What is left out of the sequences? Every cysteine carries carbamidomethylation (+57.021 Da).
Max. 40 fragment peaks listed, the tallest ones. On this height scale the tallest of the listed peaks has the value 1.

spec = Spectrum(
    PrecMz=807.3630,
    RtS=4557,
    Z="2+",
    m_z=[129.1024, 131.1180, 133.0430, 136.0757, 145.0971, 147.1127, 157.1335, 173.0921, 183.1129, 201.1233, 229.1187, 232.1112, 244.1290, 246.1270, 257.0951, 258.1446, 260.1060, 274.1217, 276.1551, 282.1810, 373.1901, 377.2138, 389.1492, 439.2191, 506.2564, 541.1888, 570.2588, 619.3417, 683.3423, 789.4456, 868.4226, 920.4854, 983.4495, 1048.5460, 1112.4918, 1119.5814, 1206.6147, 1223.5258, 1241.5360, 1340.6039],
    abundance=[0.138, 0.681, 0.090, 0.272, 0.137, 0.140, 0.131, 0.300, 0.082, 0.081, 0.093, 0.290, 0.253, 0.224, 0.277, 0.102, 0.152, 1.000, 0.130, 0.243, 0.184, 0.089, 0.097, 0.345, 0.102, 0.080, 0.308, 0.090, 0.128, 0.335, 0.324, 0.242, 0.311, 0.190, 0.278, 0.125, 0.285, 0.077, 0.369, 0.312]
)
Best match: LCVEEDGGALMYEK (99%)
Chemical formula: C68H108N16O25S2 | Calculated monoisotopic mass: 1612.7113 Da | Bond coverage: 10 of 13 | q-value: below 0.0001 | Protein match: GDH/6PGL endoplasmic bifunctional protein (h6pd, A0A8P4G5N0)
Peak labels:
147.1127 → y1+
276.1551 → y2+
439.2191 → y3+
570.2588 → y4+
683.3423 → y5+
868.4226 → y8+
983.4495 → y9+
1112.4918 → y10+
1241.5360 → y11+
1340.6039 → y12+
274.1217 → b2+
373.1901 → b3+
129.1024 → y1-H2O+
258.1446 → y2-H2O+
1223.5258 → y11-H2O+
246.1270 → a2+
201.1233 → int. VE-CO
229.1187 → int. VE
232.1112 → int. CV-CO
260.1060 → int. CV
389.1492 → int. CVE
133.0430 → Imm-C(cam)
136.0757 → Imm-Y
Probable second peptide in the scan: TAAYSAQMGLIETTR [z=2] - b2+ 173.0921, b3+ 244.1290, y3+ 377.2138, y4+ 506.2564, y5+ 619.3417, y7+ 789.4456, y8+ 920.4854, y9+ 1048.5460, y10+ 1119.5814, y11+ 1206.6147

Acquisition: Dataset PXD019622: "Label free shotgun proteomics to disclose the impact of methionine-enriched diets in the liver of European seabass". Origin (species): Dicentrarchus labrax. Sample details: material: liver; time: 85 days of feeding. Digestion protease: trypsin. Acquisition instrument: Q Exactive.